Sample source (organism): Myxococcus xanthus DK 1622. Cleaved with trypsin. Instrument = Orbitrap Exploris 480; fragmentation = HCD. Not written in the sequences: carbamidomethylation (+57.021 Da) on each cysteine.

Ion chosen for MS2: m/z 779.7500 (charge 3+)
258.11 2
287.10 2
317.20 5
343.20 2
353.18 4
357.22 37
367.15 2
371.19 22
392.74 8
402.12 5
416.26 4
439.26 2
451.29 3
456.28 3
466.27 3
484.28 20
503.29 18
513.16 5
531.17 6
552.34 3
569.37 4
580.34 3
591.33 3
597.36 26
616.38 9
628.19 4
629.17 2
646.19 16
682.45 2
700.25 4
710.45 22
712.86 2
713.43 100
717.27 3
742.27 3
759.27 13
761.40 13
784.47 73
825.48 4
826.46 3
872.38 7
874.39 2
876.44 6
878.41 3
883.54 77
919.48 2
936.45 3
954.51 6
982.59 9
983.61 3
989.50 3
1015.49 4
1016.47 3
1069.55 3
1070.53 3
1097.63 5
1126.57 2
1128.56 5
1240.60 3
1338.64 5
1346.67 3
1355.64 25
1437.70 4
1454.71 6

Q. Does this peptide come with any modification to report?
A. No modifications to list.

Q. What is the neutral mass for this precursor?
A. Computed: 2336.228 Da. Method: (m/z − 1.00728) × 3.

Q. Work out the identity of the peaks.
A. 713.43 is y7; 883.54 is y9; 784.47 is y8; 357.22 is y7^2+; 597.36 is b5; 1355.64 is b12; 371.19 is b3; 710.45 is b6; 484.28 is b4; 503.29 is y5; 982.59 is y10; 616.38 is y6; 392.74 is y8^2+; 1454.71 is b13; 954.51 is b8; 317.20 is y3; 402.12 is int. DGND; 1097.63 is y11; 825.48 is b7; 416.26 is y4; 569.37 is a5; 1437.70 is b13-NH3; 353.18 is b3-H2O; 456.28 is a4; 1069.55 is b9; 1240.60 is b11; 466.27 is b4-H2O; 580.34 is b5-NH3; 1126.57 is b10; 287.10 is int. DGN; 682.45 is a6; 258.11 is int. EQ; 343.20 is a3

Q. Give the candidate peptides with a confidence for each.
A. IEQLLLDEDGNDVVAPLSVAAR
Match probability: 0.99